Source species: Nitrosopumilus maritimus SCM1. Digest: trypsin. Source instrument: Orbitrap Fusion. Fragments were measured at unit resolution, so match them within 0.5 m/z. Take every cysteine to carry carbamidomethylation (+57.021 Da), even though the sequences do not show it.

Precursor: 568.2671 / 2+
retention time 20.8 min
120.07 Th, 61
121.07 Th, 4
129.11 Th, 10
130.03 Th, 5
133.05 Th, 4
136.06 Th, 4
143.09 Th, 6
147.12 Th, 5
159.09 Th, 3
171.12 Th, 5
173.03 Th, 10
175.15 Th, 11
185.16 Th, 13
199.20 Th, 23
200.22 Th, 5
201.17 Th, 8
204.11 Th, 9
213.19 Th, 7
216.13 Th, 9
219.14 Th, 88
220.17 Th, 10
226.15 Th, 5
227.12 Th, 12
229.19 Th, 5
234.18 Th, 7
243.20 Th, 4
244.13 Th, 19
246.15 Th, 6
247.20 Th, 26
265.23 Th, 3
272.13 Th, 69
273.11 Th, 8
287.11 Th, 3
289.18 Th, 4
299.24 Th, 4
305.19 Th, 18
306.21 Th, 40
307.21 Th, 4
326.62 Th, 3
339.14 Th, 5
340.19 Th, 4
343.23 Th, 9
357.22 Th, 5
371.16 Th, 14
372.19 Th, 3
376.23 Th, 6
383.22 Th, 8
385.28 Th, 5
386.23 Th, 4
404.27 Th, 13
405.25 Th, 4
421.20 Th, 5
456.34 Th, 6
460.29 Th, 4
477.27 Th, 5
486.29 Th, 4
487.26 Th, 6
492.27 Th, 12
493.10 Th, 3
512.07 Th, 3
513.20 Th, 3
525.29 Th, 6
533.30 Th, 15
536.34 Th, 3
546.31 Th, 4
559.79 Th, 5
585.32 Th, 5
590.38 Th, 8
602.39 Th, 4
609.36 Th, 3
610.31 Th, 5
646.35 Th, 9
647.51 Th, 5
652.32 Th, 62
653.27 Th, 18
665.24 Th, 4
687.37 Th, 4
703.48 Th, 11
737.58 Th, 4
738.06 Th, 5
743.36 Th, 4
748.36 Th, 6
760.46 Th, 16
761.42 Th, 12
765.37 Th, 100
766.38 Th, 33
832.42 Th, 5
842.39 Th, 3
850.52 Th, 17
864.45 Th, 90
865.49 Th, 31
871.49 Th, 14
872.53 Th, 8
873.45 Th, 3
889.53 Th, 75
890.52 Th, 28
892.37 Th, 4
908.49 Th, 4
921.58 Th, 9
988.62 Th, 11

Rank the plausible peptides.
DGVVLCADMR
Confidence: 99%
Also possible: none found

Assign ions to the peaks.
| m/z | ion |
|---|---|
| 173.03 | b2 |
| 175.15 | y1 |
| 244.13 | a3 |
| 272.13 | b3 |
| 289.18 | y2-NH3 |
| 306.21 | y2 |
| 343.23 | a4 |
| 371.16 | b4 |
| 372.19 | b4 M+1 |
| 404.27 | y3-NH3 |
| 405.25 | y3-NH3 M+1 |
| 421.20 | y3 |
| 456.34 | a5 |
| 492.27 | y4 |
| 493.10 | y4 M+1 |
| 652.32 | y5 |
| 653.27 | y5 M+1 |
| 687.37 | a7 |
| 748.36 | y6-NH3 |
| 765.37 | y6 |
| 766.38 | y6 M+1 |
| 864.45 | y7 |
| 865.49 | y7 M+1 |

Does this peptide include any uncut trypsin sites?
It has none.

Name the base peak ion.
The ion observed at m/z 765.37 is y6. It represents the last 6 residues (LCADMR), charge 1+.